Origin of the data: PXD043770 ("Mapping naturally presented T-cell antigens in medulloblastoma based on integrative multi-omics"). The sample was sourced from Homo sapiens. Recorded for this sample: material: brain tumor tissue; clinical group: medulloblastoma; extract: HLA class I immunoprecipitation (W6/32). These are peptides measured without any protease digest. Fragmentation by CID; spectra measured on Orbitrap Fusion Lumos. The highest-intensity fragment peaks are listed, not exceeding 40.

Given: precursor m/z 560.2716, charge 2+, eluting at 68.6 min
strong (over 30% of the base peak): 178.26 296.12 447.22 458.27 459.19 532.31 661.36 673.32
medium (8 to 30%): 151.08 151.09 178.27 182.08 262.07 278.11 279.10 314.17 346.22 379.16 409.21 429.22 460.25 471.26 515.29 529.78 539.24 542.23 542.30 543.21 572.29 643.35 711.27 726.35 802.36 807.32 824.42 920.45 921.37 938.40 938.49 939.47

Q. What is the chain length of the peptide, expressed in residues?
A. Number of residues: 9.

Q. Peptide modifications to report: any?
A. No reportable modification.

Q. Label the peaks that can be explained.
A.
| m/z | ion |
|---|---|
| 296.12 | y2+ |
| 661.36 | b6+ |
| 459.19 | y3+ |
| 673.32 | y5+ |
| 447.22 | b4+ |
| 542.30 | b5-H2O+ |
| 182.08 | y1+ |
| 279.10 | y2-NH3+ |
| 429.22 | b4-H2O+ |
| 543.21 | y4-NH3+ |
| 278.11 | y2-H2O+ |
| 824.42 | b7+ |
| 643.35 | b6-H2O+ |
| 314.17 | internal AEL |
| 542.23 | y4-H2O+ |
| 920.45 | b8-H2O+ |
| 802.36 | y6+ |
| 379.16 | internal TYN |

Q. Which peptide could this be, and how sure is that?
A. FVAELTYNY [0.99]

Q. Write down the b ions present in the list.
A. b4, b6 and b7.

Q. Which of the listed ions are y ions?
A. y1, y2, y3, y5 and y6.